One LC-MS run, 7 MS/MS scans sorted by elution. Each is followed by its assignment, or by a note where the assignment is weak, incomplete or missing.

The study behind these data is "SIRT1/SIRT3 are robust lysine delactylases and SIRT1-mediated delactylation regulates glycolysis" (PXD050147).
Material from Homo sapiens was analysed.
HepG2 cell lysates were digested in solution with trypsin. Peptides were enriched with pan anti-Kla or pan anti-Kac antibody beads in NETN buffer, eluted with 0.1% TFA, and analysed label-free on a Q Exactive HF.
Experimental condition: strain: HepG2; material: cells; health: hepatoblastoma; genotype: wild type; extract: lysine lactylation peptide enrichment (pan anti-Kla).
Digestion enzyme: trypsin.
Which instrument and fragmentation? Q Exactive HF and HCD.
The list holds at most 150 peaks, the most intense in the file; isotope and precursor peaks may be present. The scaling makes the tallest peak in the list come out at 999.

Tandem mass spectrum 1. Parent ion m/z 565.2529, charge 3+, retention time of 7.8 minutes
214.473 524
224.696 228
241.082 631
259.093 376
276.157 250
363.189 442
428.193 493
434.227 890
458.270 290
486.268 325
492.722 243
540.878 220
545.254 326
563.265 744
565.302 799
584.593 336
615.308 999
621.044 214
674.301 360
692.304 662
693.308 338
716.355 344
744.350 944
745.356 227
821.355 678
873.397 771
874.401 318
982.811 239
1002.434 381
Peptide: K[+72.0211]REEEEEEEASEK, 90%
Source protein: Pre-mRNA-splicing factor ATP-dependent RNA helicase DHX16 (DHX16, O60231)
Residues whose order the peaks leave open: K1-E3, E12-K13
Peak assignments:
ion	m/z
internal EE-H2O	241.082
internal EE	259.093
y2	276.157
y3	363.189
b6-H2O(2+)	428.193
y4	434.227
a3	458.270
b3	486.268
b7-H2O(2+)	492.722
y5-H2O	545.254
y5	563.265
b4	615.308
y6-H2O	674.301
y6	692.304
y6+i	693.308
a5	716.355
b5	744.350
b5+i	745.356
y7	821.355
b6	873.397
b6+i	874.401
b7	1002.434

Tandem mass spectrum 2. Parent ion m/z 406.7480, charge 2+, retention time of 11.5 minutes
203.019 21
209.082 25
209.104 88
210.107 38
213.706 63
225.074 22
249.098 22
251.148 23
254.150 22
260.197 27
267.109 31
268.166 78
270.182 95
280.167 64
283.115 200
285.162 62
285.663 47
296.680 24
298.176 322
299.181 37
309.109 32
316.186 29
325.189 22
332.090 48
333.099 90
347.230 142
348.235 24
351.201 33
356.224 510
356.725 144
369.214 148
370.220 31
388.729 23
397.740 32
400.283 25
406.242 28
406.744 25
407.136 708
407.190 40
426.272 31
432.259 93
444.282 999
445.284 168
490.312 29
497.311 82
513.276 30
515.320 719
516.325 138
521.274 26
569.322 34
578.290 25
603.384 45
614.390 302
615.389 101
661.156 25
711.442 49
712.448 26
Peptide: TPVAPK[+72.0211]K, 40%; or TPVAPKK[+72.0211], 35%
The fragments leave the site open.
Peak assignments (best match):
ion	m/z
internal PVA	268.166
a3	270.182
b3-H2O	280.167
b3	298.176
b3+i	299.181
y2	347.230
y2+i	348.235
b4-H2O	351.201
y6(2+)	356.224
y6(2+)+i	356.725
b4	369.214
b4+i	370.220
precursor-H2O(2+)	397.740
y3-H2O	426.272
y3	444.282
y3+i	445.284
y4-H2O	497.311
y4	515.320
y4+i	516.325
y5	614.390
y5+i	615.389
y6	711.442
y6+i	712.448

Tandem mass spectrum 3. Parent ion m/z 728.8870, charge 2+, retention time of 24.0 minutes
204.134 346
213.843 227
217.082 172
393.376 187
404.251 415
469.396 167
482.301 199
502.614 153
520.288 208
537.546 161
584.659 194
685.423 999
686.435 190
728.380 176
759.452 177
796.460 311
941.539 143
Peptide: AVSEEQQPALK[+72.0211]GK, 35%
Peak assignments:
ion	m/z
y2	204.134
internal SE	217.082
y3	404.251
internal PALK[+72.0211]	482.301
y6	685.423
y7-NH3	796.460
y8	941.539

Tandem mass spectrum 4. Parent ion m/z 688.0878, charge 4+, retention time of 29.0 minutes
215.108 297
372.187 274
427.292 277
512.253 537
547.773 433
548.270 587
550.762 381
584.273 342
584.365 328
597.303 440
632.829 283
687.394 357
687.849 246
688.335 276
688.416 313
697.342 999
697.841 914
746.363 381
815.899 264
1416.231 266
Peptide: SRPK[+72.0211]SGGSGHAVAEPASPEQELDQNK with an M+1 precursor, 40%
Peak assignments:
ion	m/z
y3-NH3	372.187
b10(2+)	512.253
b11(2+)	547.773
b11(2+)+i	548.270
y9(2+)	550.762
b12(2+)	597.303
b13(2+)	632.829
b14(2+)	697.342
b14(2+)+i	697.841
y6	746.363
b17-H2O(2+)	815.899

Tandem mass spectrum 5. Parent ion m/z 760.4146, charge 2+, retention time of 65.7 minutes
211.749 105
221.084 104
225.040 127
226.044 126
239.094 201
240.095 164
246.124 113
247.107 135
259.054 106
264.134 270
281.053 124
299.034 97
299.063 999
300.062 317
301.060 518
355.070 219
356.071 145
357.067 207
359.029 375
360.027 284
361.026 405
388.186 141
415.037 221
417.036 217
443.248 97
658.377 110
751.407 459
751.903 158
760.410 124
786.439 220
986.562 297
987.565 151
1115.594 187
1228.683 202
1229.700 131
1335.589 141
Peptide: QYLEK[+72.0211]QQELLR, 90%
Source protein: Apoptotic chromatin condensation inducer in the nucleus (ACIN1, Q9UKV3)
Residues whose order the peaks leave open: Q1-Y2, Q7-R11
Peak assignments:
ion	m/z
a2	264.134
b3-NH3	388.186
internal LEK[+72.0211]	443.248
y5	658.377
precursor-H2O(2+)	751.407
precursor-H2O(2+)+i	751.903
y6	786.439
y7	986.562
y7+i	987.565
y8	1115.594
y9	1228.683

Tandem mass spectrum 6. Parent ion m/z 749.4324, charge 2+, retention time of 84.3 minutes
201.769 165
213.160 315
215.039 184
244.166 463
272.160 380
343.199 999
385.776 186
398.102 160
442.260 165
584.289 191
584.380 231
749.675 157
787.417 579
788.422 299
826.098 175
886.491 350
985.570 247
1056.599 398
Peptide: K[+72.0211]AAVAVVPLVSEDK, 40%
Peak assignments:
ion	m/z
internal LV	213.160
a2	244.166
b2	272.160
b3	343.199
b4	442.260
y7	787.417
y7+i	788.422
y8	886.491
y9	985.570
y10	1056.599

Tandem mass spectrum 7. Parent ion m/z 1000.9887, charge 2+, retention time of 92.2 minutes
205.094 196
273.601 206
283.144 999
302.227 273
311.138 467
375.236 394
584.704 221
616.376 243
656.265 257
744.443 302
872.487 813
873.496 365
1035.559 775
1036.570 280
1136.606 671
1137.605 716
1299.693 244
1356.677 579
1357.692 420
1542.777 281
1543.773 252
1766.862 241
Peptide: YFFGEGYTYGAQLQK[+72.0211]R with an M+1 precursor, 90%
Source protein: RNA demethylase ALKBH5 (ALKBH5, Q6P6C2)
Residues whose order the peaks leave open: Y1-F2, G4-E5, G10-A11, L13-Q14, K15-R16
Peak assignments:
ion	m/z
a2	283.144
b2	311.138
y2	375.236
y4	616.376
y5	744.443
y7	872.487
y7+i	873.496
y8	1035.559
y8+i	1036.570
y9	1136.606
y9+i	1137.605
y10	1299.693
y11	1356.677
y11+i	1357.692
y13	1542.777
y13+i	1543.773